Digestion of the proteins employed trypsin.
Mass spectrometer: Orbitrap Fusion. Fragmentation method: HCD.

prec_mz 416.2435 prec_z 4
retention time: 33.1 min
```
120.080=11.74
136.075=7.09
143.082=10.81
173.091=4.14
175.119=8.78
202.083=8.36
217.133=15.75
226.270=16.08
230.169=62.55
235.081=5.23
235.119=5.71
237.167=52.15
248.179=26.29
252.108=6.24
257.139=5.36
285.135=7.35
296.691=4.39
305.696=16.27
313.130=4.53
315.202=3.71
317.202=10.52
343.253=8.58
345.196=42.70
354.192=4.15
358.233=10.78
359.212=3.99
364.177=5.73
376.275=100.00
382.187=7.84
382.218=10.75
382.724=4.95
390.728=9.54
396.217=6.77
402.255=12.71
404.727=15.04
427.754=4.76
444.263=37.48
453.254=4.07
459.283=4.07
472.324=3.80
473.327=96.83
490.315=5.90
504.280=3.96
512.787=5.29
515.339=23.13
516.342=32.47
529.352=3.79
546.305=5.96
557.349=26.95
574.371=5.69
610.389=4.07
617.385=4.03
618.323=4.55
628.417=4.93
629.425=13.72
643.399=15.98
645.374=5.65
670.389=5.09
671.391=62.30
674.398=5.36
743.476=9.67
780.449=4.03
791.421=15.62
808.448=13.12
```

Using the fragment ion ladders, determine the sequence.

Precursor record: m/z 416.2435 | charge 4+ | neutral mass 1660.945 Da.

y ladder, starting at 19.018 for water plus a proton, read from the C-terminus:
y1 376.275: +357.257 = K(+229.16)
y2 473.327: +97.052 = P
y3 610.389: +137.062 = H
The whole peptide (MH+) lies 1051.56 above the last y ion, matching an unread stretch

We read the b series from the N-terminus, starting from a proton (1.007):
b1 345.196: +344.189 = D with the terminal +229.16
b2 444.263: +99.067 = V
b3 557.349: +113.086 = L/I
b4 671.391: +114.042 = N
b5 808.448: +137.057 = H

From b 808.448, y 610.389 and the neutral mass: 244.12 = a mass that would fit F + P, or L/I + M

Reading, N- to C-terminus: (+229.16)-DVLNH{244.12}HPK(+229.16) (unresolved stretches are given as masses). Any L could be I.

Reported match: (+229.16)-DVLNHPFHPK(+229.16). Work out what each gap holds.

244.12: PF, 244.121 by calculation
Calculated mass 1660.946 Da; observed 1660.945 Da.

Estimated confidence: very high, 99%
Fragment annotation:
120.080  immonium F
230.169  tag ion
235.119  int. HP
237.167  y2++
252.108  int. NH
257.139  int. FH-CO
285.135  int. FH
305.696  y3++
317.202  a1
345.196  b1
376.275  y1
382.187  int. HPF
396.217  b5-NH3++
404.727  b5++
427.754  y5++
444.263  b2
453.254  b6++
473.327  y2
529.352  a3
557.349  b3
610.389  y3
643.399  a4
671.391  b4
780.449  a5
791.421  b5-NH3
808.448  b5